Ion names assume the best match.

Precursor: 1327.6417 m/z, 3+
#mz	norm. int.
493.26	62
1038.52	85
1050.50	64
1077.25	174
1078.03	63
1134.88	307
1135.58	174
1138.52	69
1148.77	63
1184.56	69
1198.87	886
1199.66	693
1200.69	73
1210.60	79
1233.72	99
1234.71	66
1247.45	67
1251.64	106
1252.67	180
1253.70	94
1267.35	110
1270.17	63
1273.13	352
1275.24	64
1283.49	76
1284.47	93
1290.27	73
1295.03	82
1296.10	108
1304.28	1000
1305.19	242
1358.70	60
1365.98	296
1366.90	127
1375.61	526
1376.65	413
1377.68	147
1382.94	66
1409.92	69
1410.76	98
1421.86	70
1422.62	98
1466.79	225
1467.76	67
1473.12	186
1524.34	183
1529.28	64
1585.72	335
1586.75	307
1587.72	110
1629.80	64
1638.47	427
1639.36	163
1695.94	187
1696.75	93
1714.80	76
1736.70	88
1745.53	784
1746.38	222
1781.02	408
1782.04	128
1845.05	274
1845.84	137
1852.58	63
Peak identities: 493.26 [y4+], 1050.50 [y9+], 1375.61 [y12+], 1585.72 [y14+], 1252.67 [y21++], 1365.98 [y23++], 1422.62 [y24++], 1473.12 [y25++], 1529.28 [y26++], 1138.52 [b8+], 1251.64 [b9+], 1077.25 [b16++], 1134.88 [b17++], 1198.87 [b18++], 1247.45 [b19++], 1409.92 [b22++], 1358.70 [y12-NH3+], 1233.72 [b9-H2O+], 1295.03 [b20-H2O++ or b20-NH3++], 1376.65 [y12+ 13C], 1586.75 [y14+ 13C]
Candidates, best first:
#1 [TMTpro]-EAAYNAITLPEEFHDFDQPLPDLDDIDVAQQF - 90%
Monoisotopic mass: 3979.8964 Da | Error: +1.7 ppm | Matched intensity: 36% | Bond coverage: 13 of 31 | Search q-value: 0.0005 | Protein: Double-strand-break repair protein rad21 homolog (RAD21, O60216) | Protein positions: 102-133 | Stretches of unproven order: E1-A6, P10-E11, E12-F16, P21-D22, D24-V28, A29-F32

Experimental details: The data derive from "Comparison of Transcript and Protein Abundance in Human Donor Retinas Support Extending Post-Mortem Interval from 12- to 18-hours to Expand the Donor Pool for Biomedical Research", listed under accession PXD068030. Derived from Homo sapiens. Experimental condition: material: retina (macular punch inferior to fovea); mixed in multiplex: post-mortem interval 12 h and 18 h, 7 donors; fraction: high pH fraction 21% acetonitrile. Protein digestion was performed with trypsin. Instrument: Orbitrap Eclipse; fragmentation: CID. Fragment masses are of low resolution, good to about 0.5 m/z.